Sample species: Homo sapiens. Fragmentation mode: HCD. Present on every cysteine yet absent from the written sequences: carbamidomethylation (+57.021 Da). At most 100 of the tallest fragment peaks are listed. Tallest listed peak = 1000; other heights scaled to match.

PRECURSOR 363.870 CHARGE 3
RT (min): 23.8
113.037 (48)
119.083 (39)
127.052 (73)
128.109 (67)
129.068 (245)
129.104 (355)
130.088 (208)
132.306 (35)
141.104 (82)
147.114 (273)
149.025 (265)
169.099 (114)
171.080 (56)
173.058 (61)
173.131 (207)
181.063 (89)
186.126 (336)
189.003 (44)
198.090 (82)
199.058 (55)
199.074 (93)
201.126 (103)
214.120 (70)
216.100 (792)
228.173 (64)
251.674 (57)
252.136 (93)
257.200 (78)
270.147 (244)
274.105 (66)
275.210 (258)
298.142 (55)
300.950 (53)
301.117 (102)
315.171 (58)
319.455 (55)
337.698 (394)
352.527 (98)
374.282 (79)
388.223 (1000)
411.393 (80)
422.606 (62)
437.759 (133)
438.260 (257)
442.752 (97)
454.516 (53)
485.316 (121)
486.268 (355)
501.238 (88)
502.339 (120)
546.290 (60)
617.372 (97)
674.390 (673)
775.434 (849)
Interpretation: TNVTGDQVKK (almost certain, 99%)
Mods: none
Formula: C45H80N14O17
Cleavages seen: 8 of 9
From protein: Fructose-1,6-bisphosphatase 1 (FBP1, P09467)
Protein's organism: Homo sapiens
Residues the ladder does not order: T1-N2
Marked peaks: 129.104: y1-H2O, 130.088: y1-NH3, 147.114: y1, 173.058: internal GD, 173.131: internal VT-CO, 186.126: internal NV-CO, 198.090: b2-H2O, 199.074: b2-NH3, 201.126: internal VT, 214.120: internal NV, 216.100: b2, 228.173: internal VK, 251.674: y4^2, 257.200: y2-H2O, 274.105: internal TGD, 275.210: y2, 298.142: b3-NH3, 301.117: internal GDQ, 315.171: b3, 337.698: y6^2, 374.282: y3, 388.223: y7^2, 437.759: y8^2, 485.316: y4-NH3, 486.268: y9-NH3^2, 502.339: y4, 617.372: y5, 674.390: y6, 775.434: y7